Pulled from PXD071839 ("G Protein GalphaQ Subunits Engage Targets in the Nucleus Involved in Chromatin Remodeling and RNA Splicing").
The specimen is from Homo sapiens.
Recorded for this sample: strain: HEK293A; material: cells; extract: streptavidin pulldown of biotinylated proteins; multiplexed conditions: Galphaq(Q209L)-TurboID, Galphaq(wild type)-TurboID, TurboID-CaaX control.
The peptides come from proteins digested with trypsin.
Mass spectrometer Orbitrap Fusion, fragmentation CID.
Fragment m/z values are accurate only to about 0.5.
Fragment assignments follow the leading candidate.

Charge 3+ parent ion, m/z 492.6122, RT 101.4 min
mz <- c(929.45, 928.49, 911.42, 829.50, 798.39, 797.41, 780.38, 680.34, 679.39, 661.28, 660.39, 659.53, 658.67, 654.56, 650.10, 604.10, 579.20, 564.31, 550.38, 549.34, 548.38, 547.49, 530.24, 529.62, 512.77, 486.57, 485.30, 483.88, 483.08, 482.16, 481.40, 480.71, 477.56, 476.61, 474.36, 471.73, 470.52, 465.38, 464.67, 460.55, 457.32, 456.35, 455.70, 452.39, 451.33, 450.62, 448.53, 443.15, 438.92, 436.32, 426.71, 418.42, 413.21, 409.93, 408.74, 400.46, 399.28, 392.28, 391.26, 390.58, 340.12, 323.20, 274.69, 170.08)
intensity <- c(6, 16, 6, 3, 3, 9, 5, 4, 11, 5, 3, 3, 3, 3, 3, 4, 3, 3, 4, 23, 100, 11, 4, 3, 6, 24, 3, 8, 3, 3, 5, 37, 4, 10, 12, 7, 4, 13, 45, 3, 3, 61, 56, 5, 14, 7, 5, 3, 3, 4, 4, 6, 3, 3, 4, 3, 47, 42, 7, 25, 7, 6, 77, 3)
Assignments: 548.38: y2 | 274.69: y2^2+ | 464.67: b5^2+ or y5^2+ | 486.57: precursor-H2O^3+ | 928.49: b5 | 451.33: y1 | 929.45: b5 13C | 452.39: y1 13C | 660.39: b3-H2O
Possible identities:
1. [TMTpro]-EDELHPK[TMTpro] (50%)
Observed mass: 1474.815 Da